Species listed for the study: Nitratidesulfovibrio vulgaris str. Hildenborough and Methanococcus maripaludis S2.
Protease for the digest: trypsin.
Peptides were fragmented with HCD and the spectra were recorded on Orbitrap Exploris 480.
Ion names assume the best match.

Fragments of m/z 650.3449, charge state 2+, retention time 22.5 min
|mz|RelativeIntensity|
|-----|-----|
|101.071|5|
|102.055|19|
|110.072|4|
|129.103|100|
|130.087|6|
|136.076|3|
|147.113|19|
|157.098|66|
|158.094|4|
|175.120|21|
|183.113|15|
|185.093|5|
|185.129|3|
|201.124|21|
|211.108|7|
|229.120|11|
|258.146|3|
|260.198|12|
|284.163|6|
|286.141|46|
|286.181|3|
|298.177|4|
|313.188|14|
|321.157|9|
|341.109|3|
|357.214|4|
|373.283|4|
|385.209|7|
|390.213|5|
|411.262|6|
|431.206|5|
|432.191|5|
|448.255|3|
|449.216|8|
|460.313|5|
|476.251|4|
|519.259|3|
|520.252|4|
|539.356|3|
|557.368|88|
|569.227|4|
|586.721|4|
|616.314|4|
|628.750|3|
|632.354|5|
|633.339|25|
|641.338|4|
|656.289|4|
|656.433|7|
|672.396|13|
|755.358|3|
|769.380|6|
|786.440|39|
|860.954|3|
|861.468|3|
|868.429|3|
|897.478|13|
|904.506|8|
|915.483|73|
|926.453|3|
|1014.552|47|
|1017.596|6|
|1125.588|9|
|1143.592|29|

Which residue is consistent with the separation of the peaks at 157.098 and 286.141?
A difference of 129.043 is observed; it matches glutamate (E), residue mass 129.043.

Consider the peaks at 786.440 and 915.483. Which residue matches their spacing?
Taking the difference yields 129.043, in agreement with glutamate (E), residue mass 129.043.

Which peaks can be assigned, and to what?
147.113 (y1 +K), 260.198 (y2 +L), 373.283 (y3 +L), 460.313 (y4 +S), 557.368 (y5 +P), 672.396 (y6 +D), 786.440 (y7 +N), 915.483 (y8 +E), 1014.552 (y9 +V), 1143.592 (y10 +E), 157.098 (b2 +GV), 286.141 (b3 +E), 385.209 (b4 +V), 130.087 (y1-NH3), 539.356 (y5-H2O), 897.478 (y8-H2O), 1125.588 (y10-H2O), 129.103 (a2), 258.146 (a3), 357.214 (a4), 641.338 (precursor-H2O^2), 183.113 (internal SL-H2O), 185.093 (internal PS), 201.124 (internal SL), 211.108 (internal VE-H2O), 229.120 (internal VE), 298.177 (internal PSL), 411.262 (internal PSLL), 102.055 (Imm-E)

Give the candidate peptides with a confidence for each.
1. GVEVENDPSLLK (prob. 99%)

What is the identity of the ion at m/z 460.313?
m/z 460.313, ion y4, the last 4 residues (SLLK), charge 1+.